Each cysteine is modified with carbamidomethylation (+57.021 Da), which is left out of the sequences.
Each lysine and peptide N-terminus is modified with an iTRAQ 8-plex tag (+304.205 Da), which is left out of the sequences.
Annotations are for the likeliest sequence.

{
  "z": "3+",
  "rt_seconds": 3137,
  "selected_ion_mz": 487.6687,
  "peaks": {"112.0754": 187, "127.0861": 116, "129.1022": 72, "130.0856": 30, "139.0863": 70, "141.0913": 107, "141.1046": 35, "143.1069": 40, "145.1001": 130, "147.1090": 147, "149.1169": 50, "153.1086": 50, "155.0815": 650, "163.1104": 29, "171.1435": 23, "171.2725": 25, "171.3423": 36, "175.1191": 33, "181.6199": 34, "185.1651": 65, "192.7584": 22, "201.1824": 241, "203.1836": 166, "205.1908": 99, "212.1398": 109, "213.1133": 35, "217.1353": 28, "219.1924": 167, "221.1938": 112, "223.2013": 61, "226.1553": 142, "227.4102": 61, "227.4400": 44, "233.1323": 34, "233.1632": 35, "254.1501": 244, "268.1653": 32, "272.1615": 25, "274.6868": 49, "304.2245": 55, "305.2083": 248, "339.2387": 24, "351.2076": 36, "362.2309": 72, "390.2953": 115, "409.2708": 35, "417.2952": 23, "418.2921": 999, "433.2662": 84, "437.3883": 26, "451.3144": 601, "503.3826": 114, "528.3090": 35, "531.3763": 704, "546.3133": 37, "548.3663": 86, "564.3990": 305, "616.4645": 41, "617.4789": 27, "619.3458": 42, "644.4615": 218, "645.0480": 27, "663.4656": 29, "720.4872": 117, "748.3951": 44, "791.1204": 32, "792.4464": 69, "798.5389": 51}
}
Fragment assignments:
451.3144 y1
564.3990 y2
663.4656 y3
720.4872 y4
409.2708 y5++
418.2921 b1
531.3763 b2
644.4615 b3
798.5389 b5
390.2953 a1
503.3826 a2
616.4645 a3
127.0861 int. PG-CO
155.0815 int. PG
254.1501 int. PGV
268.1653 int. LPG
305.2083 intact tag
Putative IDs:
  LLLPGVIK: 0.95
PTMs: only the fixed ones | Formula: C56[13C]14H125N15[15N]2O15 | Precursor mass error: -7.4 ppm | Matched intensity: 58% | Cleavages seen: 7 of 7 | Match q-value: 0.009

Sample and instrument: This sample is of Capra hircus origin. Sample conditions: strain: Anhui white goat; material: ovary; itraq mix: prepubertal and pubertal ovaries. Digested with trypsin. Analysis was carried out on Q Exactive HF.